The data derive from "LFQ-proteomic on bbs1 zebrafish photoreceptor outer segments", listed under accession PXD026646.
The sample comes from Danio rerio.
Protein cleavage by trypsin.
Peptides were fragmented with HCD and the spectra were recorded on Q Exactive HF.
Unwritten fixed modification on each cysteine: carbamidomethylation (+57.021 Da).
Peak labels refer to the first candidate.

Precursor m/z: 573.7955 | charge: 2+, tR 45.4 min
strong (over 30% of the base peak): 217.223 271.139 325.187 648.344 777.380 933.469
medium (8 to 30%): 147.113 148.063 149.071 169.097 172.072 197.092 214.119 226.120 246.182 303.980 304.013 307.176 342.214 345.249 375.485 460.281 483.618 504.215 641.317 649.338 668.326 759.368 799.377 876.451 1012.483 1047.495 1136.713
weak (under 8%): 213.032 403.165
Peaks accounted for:
147.113	y1
172.072	int. NG
197.092	b2-NH3
214.119	b2
246.182	y2
271.139	b3
345.249	y3
403.165	int. GMDV
460.281	y4
648.344	y6
759.368	y7-H2O
777.380	y7
876.451	y8
933.469	y9
1047.495	y10
Ranked matches: {"VNGVEGMDVVK": "99%"}
Monoisotopic mass: 1145.5751 Da | Precursor mass error: +1.2 ppm | Intensity explained: 57% | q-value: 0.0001 | From protein: hexokinase (hk1, Q7ZUM3) | Organism: Danio rerio